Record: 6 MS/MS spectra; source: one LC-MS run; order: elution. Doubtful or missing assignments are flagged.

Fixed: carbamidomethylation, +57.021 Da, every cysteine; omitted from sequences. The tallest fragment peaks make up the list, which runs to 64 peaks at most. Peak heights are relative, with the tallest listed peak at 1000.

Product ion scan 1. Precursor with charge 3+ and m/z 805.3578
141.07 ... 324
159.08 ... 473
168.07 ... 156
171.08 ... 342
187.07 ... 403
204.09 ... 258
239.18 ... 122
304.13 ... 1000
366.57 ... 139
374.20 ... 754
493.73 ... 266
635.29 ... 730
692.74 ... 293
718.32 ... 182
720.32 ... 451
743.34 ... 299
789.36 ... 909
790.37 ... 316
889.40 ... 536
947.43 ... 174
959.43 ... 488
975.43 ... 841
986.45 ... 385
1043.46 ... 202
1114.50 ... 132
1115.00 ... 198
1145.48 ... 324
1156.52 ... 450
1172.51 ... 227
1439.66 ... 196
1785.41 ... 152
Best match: GEP[Oxidation]GPQGHAGAP[Oxidation]GP[Oxidation]P[Oxidation]GPP[Oxidation]GSNGSP[Oxidation]GGK [35%]
Neutral mass: 2413.052 Da
Ion assignments:
b11	975.43
y4	374.20
y14^2	635.29
y10	889.40
a2	159.08
y16^2	720.32
y13	1156.52
b2	187.07
y11	986.45
int. P[Oxidation]G	171.08
b13	1145.48
y25^3	743.34
y11^2	493.73
y25^2 M+1	1115.00
y25^2	1114.50

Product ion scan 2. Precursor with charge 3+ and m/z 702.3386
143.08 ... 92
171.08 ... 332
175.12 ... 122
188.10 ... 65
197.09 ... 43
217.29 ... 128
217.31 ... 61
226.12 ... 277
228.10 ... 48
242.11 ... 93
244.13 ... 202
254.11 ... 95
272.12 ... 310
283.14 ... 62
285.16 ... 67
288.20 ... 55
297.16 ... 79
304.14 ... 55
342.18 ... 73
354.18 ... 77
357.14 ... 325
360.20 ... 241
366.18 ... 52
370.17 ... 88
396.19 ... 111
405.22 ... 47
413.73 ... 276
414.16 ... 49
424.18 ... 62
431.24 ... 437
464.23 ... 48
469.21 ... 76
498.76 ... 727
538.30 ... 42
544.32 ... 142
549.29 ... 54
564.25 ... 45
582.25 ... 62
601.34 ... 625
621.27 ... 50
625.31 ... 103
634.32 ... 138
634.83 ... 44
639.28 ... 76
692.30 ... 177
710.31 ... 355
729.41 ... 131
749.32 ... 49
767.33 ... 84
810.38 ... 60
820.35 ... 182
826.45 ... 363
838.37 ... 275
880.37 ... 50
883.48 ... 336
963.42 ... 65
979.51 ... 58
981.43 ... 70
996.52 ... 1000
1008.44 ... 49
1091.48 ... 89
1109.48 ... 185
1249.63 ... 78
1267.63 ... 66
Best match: GAPGADGP[Oxidation]AGAP[Oxidation]GTP[Oxidation]GPQGIAGQR [45%] / GAP[Oxidation]GADGPAGAP[Oxidation]GTP[Oxidation]GPQGIAGQR [30%]
Neutral mass: 2103.994 Da
Ion assignments for the first candidate:
y10	996.52
y10^2	498.76
y6	601.34
y4	431.24
y8	826.45
b9	710.31
y9	883.48
int. GP[Oxidation]	171.08
int. ADGP[Oxidation]	357.14
int. P[Oxidation]GT	272.12
b3	226.12
y8^2	413.73
b11	838.37
y3	360.20
b14	1109.48
b11-H2O	820.35
b9-H2O	692.30
y5	544.32
y13^2	634.32
y7	729.41
y1	175.12
int. P[Oxidation]GPQ	396.19
y13-H2O^2	625.31
int. P[Oxidation]GT-H2O	254.11
int. GP[Oxidation]A	242.11
int. GP[Oxidation]-CO	143.08
b14-H2O	1091.48
b10	767.33
int. APGA	297.16
y13-H2O	1249.63
b5	354.18
b6	469.21
b8	639.28
y13	1267.63
b4	283.14
a11	810.38
y11^2	549.29
b8-H2O	621.27
b10-H2O	749.32
b13	1008.44
y8-NH3^2	405.22

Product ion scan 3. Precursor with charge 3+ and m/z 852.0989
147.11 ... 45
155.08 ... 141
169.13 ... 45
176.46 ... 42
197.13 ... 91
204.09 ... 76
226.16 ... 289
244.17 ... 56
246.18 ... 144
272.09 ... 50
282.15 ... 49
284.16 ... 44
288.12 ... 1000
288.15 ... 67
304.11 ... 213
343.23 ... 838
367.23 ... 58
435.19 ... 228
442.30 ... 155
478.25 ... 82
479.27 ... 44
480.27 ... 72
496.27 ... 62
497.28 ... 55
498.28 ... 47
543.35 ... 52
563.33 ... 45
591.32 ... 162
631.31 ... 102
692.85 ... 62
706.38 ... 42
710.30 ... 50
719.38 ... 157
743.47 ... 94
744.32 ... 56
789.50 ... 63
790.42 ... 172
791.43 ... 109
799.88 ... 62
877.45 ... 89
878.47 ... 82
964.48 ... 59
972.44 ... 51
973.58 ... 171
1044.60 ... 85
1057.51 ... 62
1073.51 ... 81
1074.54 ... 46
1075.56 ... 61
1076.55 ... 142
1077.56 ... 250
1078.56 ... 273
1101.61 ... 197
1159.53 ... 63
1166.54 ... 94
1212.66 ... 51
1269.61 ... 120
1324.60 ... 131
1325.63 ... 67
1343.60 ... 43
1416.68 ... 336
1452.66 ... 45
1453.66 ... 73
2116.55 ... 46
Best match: RGTYIQASSSDSAQGSDVSLTVPKV with an M+1 precursor [99%]
Mods: none | Backbone bonds with an ion: 14 of 24 | Neutral mass: 2553.275 Da (M+1 peak) | Order not shown by the fragments: R1-I5, S10-D11, S12-A13, S16-V18, S19-L20, K24-V25
Ion assignments:
y3	343.23
y11	1101.61
b7	790.42
b5	591.32
b6	719.38
y4	442.30
y2	246.18
b13	1324.60
b11	1166.54
y7	743.47
b8	877.45
y10	1044.60
b14 M+1	1453.66
b9	964.48
y5	543.35
y12-NH3	1212.66
b14	1452.66

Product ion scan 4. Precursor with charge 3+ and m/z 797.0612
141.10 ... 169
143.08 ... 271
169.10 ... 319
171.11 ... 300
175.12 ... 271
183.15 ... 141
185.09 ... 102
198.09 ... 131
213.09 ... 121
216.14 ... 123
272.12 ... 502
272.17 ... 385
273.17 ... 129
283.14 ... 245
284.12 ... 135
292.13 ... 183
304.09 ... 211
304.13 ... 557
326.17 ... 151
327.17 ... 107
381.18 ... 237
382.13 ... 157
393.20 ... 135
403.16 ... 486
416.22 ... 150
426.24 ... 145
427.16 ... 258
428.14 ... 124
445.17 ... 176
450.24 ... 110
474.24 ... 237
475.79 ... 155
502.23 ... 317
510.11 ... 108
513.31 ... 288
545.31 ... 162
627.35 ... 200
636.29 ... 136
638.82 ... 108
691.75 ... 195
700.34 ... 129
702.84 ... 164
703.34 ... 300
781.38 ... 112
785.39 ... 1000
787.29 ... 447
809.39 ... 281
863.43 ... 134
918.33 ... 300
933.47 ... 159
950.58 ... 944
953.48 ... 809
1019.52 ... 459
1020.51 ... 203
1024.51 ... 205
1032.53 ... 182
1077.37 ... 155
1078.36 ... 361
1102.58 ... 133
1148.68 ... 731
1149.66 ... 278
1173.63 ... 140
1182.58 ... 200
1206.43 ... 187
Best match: AAEMVPSLPSPPADAPAPASNPSGR with an M+2 precursor [90%]
Mods: none | Backbone bonds with an ion: 10 of 24 | Protein: Target of myb1 like 2 membrane trafficking protein (TOM1L2, A0AAA9SAI1) | Organism: Bos taurus | Neutral mass: 2388.162 Da (M+2 peak) | Order not shown by the fragments: P6-S10, P11-D14, P16-A17, P18-N21, P22-G24
Ion assignments:
y8	785.39
y10	953.48
b3	272.12
b4	403.16
b5	502.23
y15^2 M+1	703.34
y1	175.12
b2	143.08
a5	474.24
int. PPAD	381.18
y11	1024.51
y15^2	702.84
y4	416.22
y8^2	393.20
int. PAD	284.12
b8-H2O	781.38
int. PSPPA	450.24
int. APAS	327.17

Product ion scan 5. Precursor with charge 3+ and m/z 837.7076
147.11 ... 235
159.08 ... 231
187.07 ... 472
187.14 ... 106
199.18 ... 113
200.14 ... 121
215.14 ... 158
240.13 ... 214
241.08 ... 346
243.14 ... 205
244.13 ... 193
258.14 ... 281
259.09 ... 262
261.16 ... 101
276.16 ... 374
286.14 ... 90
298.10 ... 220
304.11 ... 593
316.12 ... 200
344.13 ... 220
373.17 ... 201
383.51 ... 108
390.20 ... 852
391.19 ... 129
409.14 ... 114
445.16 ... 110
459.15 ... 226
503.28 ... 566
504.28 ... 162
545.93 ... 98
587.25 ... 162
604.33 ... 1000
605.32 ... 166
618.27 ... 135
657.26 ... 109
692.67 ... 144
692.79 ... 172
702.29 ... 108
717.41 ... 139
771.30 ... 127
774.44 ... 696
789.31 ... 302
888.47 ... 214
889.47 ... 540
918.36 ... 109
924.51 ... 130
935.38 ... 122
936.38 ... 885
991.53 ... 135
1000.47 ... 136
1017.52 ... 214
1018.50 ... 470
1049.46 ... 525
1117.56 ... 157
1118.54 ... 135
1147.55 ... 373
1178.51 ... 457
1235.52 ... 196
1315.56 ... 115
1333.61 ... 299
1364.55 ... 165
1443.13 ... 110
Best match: KDPMDDSFLEGEEEN[Deamidated]GLTLNEK [98%]
Mods: deamidation on N15 | Backbone bonds with an ion: 18 of 21 | Protein: Secretogranin-1 (CHGB, P23389) | Organism: Bos taurus | Neutral mass: 2510.101 Da | Order not shown by the fragments: K1-D2, P3-D5
Ion assignments:
y5	604.33
b8	936.38
y3	390.20
y7	774.44
y4	503.28
y8	889.47
b9	1049.46
int. EG	187.07
y9	1018.50
b10	1178.51
y2	276.16
y10	1147.55
int. EE-H2O	241.08
b7	789.31
y12	1333.61
y2-H2O	258.14
int. EE	259.09
y1	147.11
int. EG-CO	159.08
int. DPMD	459.15
int. EGE-H2O	298.10
int. DPM	344.13
y4-H2O^2	243.14
y3-NH3	373.17
int. EGE	316.12
b11	1235.52
b2	244.13
b12	1364.55
b5	587.25
int. LT	215.14
y6	717.41
b11^2	618.27
b7-H2O	771.30
b8-H2O	918.36
b6	702.29
int. LT-CO	187.14
int. FL	261.16

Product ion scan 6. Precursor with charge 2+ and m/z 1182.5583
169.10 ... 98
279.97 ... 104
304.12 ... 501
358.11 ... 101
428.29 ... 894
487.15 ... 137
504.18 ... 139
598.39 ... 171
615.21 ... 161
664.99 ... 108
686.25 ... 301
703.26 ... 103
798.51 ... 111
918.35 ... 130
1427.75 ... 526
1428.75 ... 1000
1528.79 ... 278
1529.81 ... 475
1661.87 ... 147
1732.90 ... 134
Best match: QDMEQAMTPSEMANSLGLPALK with an M+2 precursor [90%]
Mods: none | Backbone bonds with an ion: 7 of 21 | Protein: ADP-ribosylation factor-like protein 1 (ARL1, Q2YDM1) | Organism: Bos taurus | Neutral mass: 2363.102 Da (M+2 peak) | Order not shown by the fragments: Q1-E4, Q5-A6, P9-N14, S15-L16, G17-L18, P19-K22
Ion assignments:
y14 M+1	1428.75
y4	428.29
y14	1427.75
b6-NH3	686.25
y15	1528.79
y6	598.39
b5-NH3	615.21
b4	504.18
b4-NH3	487.15
y8	798.51
b6	703.26
b3-NH3	358.11
int. PA	169.10

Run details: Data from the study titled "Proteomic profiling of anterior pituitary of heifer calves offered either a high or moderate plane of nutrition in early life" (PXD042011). Organism(s): Bos taurus. The study asks how an enhanced plane of nutrition in early life affects the anterior pituitary proteome of heifer calves. Calves were fed a high or moderate plane of nutrition from 3 to 21 weeks of age. Anterior pituitary tissue was then harvested for label-free proteomics. The sample: material: anterior pituitary; time: 21 weeks of age. For digestion, trypsin was used. How were the spectra acquired? On Q Exactive HF, using HCD.